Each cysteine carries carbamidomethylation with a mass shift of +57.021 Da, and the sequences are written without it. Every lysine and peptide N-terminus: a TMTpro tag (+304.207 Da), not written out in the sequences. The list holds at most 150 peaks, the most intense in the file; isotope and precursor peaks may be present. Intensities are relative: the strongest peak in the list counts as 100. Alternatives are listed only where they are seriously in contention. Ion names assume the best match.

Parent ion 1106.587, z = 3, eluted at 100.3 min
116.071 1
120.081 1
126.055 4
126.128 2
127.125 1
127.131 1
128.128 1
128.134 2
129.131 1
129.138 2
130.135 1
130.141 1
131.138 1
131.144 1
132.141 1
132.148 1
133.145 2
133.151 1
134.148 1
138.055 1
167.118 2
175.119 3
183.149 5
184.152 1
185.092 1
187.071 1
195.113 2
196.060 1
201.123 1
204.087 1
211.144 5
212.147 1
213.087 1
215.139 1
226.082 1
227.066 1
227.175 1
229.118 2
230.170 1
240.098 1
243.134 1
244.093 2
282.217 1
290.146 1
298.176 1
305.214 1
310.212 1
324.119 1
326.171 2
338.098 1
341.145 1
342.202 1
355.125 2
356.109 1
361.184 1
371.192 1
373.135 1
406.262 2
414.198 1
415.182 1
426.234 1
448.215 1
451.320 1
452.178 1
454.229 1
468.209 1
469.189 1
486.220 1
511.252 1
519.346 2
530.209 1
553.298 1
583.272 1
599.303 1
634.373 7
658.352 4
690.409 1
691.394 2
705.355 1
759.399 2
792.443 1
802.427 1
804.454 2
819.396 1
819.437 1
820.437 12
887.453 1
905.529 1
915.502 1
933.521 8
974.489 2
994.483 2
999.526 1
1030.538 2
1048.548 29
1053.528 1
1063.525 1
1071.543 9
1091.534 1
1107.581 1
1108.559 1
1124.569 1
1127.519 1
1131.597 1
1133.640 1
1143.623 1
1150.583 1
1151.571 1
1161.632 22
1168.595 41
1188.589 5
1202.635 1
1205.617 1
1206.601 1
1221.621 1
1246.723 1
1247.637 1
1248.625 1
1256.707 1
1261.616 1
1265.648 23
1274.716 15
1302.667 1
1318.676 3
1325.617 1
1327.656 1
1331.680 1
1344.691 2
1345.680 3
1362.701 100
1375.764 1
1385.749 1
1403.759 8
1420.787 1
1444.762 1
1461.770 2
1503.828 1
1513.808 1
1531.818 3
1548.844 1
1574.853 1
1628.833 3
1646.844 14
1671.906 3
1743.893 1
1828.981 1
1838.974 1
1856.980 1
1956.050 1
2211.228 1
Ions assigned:
- reporter, 126.128
- reporter, 127.125
- reporter, 127.131
- reporter, 128.128
- reporter, 128.134
- reporter, 129.131
- reporter, 129.138
- reporter, 130.135
- reporter, 130.141
- reporter, 131.138
- reporter, 131.144
- reporter, 132.141
- reporter, 132.148
- reporter, 133.145
- reporter, 133.151
- reporter, 134.148
- int. PP-28, 167.118
- y1, 175.119
- int. PL-28, 183.149
- int. PL-28 13C, 184.152
- int. PS, 185.092
- int. GE, 187.071
- int. PP, 195.113
- int. LS, 201.123
- int. PL, 211.144
- int. PL 13C, 212.147
- int. DP, 213.087
- int. EL-28, 215.139
- int. LL, 227.175
- int. LD, 229.118
- int. EL, 243.134
- int. QD, 244.093
- y2, 290.146
- int. PLS, 298.176
- whole tag, 305.214
- int. PLV, 310.212
- int. DPL, 326.171
- int. QDP, 341.145
- int. LDL, 342.202
- int. EQD-18, 355.125
- y3, 361.184
- int. LEQ, 371.192
- int. EQD, 373.135
- b1, 406.262
- int. PSQT, 414.198
- int. LDGE, 415.182
- y4, 448.215
- int. QDPL, 454.229
- int. LEQD, 486.220
- int. PPSQT, 511.252
- b2, 519.346
- b3, 634.373
- y6, 658.352
- b4, 691.394
- y7, 759.399
- a5, 792.443
- b5-18, 802.427
- b5, 820.437
- y8, 887.453
- a6, 905.529
- b6-18, 915.502
- b6, 933.521
- y9, 974.489
- b7-18, 1030.538
- b7, 1048.548
- y10-18, 1053.528
- y10, 1071.543
- a8, 1133.640
- b8-18, 1143.623
- y11-18, 1150.583
- y11-17, 1151.571
- b8, 1161.632
- y11, 1168.595
- a9, 1246.723
- y12-18, 1247.637
- y12-17, 1248.625
- b9-18, 1256.707
- y12, 1265.648
- b9, 1274.716
- y13-18, 1344.691
- y13-17, 1345.680
- y13, 1362.701
- a10, 1375.764
- b10-18, 1385.749
- b10, 1403.759
- y14, 1461.770
- a11, 1503.828
- b11-18, 1513.808
- b11, 1531.818
- y15, 1574.853
- b12-18, 1628.833
- b12, 1646.844
- y16, 1671.906
- b13, 1743.893
- a14, 1828.981
- b14-18, 1838.974
- b14, 1856.980
- b15, 1956.050
Matches:
#1 TLDGELDLLEQDPLVPPPPSQTPLSADR 0.99
Calculated mass: 3316.7363 Da
Matched intensity: 90%
Protein's organism: Rattus norvegicus

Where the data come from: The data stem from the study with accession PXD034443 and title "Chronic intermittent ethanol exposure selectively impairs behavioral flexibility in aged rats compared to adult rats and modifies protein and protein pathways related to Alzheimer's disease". Sample organism: Rattus norvegicus. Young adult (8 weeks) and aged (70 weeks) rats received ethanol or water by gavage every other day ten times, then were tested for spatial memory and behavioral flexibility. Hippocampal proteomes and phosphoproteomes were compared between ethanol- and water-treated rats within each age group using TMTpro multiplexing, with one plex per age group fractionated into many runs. Experimental condition: material: hippocampus; time: young adult (8 weeks old at start); tmt mix: ethanol gavage and water gavage rats; fraction: 14. Proteolysis: trypsin. Measured on Q Exactive HF.